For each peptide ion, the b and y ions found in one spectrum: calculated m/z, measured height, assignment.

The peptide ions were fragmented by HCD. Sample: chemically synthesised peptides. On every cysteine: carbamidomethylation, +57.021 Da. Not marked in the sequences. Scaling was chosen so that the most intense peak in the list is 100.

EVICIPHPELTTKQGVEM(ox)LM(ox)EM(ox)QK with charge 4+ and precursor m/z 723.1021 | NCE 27
147.113	6	y1
229.118	26	b2
342.202	3	b3
422.207	4	y3
551.249	5	y4
680.993	10	y17+++
686.301	4	y11++
726.680	16	y18+++
750.349	4	y12++
759.030	46	y19+++
796.725	41	y20+++
811.369	5	y6
823.401	7	b21+++
850.069	100	y21+++
851.396	16	y14++
887.763	61	y22+++
958.404	6	y7
1020.986	47	y17++
1087.447	5	y8
1138.042	19	y19++
1243.537	6	y10

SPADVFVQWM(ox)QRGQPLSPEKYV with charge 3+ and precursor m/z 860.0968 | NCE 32
185.092	52	b2
256.129	22	b3
281.150	32	y2
371.156	100	b4
470.225	27	b5
617.293	19	b6
635.340	36	y5
722.372	19	y6
931.965	27	y15++
981.499	23	y16++
1055.033	49	y17++
1162.081	20	y19++
1197.599	27	y20++

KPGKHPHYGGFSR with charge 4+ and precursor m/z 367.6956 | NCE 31
175.119	37	y1
262.151	78	y2
283.176	21	b3
391.725	8	b7++
409.219	23	y3
412.196	31	y7++
447.227	32	y12+++
460.722	33	y8++
466.241	40	y4
523.262	100	y5
621.810	23	y11++
686.326	75	y6
823.385	12	y7
920.437	50	y8

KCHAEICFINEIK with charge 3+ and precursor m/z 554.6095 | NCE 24
147.113	24	y1
249.118	7	b4++
260.197	38	y2
308.687	5	y5++
313.639	49	b5++
370.181	63	b6++
382.221	14	y6++
389.239	4	y3
426.192	10	b3
450.197	90	b7++
462.236	45	y7++
497.229	11	b4
503.282	40	y4
518.778	28	y8++
523.731	55	b8++
580.273	18	b9++
616.366	66	y5
618.818	5	y10++
626.271	58	b5
637.294	11	b10++
701.816	57	b11++
739.356	31	b6
758.358	16	b12++
763.435	100	y6
767.363	12	y12++
899.386	9	b7
923.466	90	y7
1036.550	17	y8
1046.455	8	b8
1159.539	3	b9

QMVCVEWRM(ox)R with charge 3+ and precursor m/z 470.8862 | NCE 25
175.119	3	y1
260.106	5	b2
332.671	15	y4++
359.175	2	b3
397.192	17	y5++
446.727	27	y6++
526.742	100	y7++
576.276	78	y8++
641.796	11	y9++

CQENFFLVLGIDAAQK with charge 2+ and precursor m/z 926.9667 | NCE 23
147.113	8	y1
289.096	38	b2
346.208	7	y3
417.246	6	y4
418.139	11	b3
532.182	8	b4
532.273	40	y5
645.357	9	y6
679.250	37	b5
702.378	100	y7
815.462	88	y8
826.319	26	b6
914.531	64	y9
939.403	27	b7
1027.615	51	y10
1038.471	34	b8
1151.555	41	b9
1174.683	77	y11
1435.794	26	y13
1564.837	30	y14

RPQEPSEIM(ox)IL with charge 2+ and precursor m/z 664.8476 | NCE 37
132.102	3	y1
245.186	10	y2
254.161	5	b2
304.661	1	b5++
348.177	1	b6++
382.220	3	b3
392.221	2	y3
412.698	6	b7++
469.241	7	b8++
511.262	18	b4
542.758	4	b9++
608.315	3	b5
695.347	9	b6
824.390	100	b7
937.474	43	b8
1084.509	21	b9
1197.593	1	b10